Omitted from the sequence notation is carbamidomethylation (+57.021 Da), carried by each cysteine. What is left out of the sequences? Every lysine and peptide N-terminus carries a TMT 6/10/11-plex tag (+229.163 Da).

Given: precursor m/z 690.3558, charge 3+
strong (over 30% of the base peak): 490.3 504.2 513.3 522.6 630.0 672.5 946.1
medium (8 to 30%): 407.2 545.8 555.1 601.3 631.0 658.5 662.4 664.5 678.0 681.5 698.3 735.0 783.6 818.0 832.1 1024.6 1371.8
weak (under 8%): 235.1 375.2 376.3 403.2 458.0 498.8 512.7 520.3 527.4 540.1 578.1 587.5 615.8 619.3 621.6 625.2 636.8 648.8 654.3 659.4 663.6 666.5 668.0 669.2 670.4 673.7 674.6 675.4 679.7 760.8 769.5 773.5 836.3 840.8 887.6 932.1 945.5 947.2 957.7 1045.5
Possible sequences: {"TVTIENHPHLPPPPMC": "very high, 99%"}
Chemical formula: C89[13C]4H146N23[15N]O25S2
Monoisotopic mass: 2068.0437 Da
Precursor mass error: +0.9 ppm
Matched intensity: 49%
Source protein: Ubiquitin-like-conjugating enzyme ATG3 (ATG3, Q9NT62)
Residues: 244-259
Taxon: Homo sapiens
Interpreted peaks: b_15(2+) = 946.1 | b_11(3+) = 490.3 | b_9(2+) = 630.0 | y_4 = 504.2 | b_12(2+) = 783.6 | y_6 = 698.3 | b_11(2+) = 735.0 | b_13(2+) = 832.1 | b_13(3+) = 555.1 | y_3 = 407.2 | b_7 = 1024.6 | y_5 = 601.3 | b_10 = 1371.8 | y_11(2+) = 648.8 | b_5 = 773.5 | y_9 = 1045.5 | b_6 = 887.6

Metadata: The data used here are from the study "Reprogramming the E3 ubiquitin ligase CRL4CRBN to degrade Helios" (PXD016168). Sample: Homo sapiens. The study develops small-molecule molecular glues that reprogram the CRL4-CRBN E3 ligase to degrade the Treg transcription factor Helios. Global proteomics in Jurkat cells treated with DMSO (triplicate) or 1 µM of compound ALV1 or ALV2 for 4 hours assesses degradation selectivity, with all conditions multiplexed in one TMT 11-plex pool analysed as 24 fractions. Sample conditions: run type: fraction series; strain: Jurkat; material: cells; health: T-cell acute lymphoblastic leukemia cell line; time: 4 hours; tmt channels: vehicle (DMSO) x3, ALV1 1 µM, ALV2 1 µM; fraction: 10. The enzyme used for digestion was trypsin. Acquired on Orbitrap Fusion Lumos with CID. Fragment masses are of low resolution, good to about 0.5 m/z.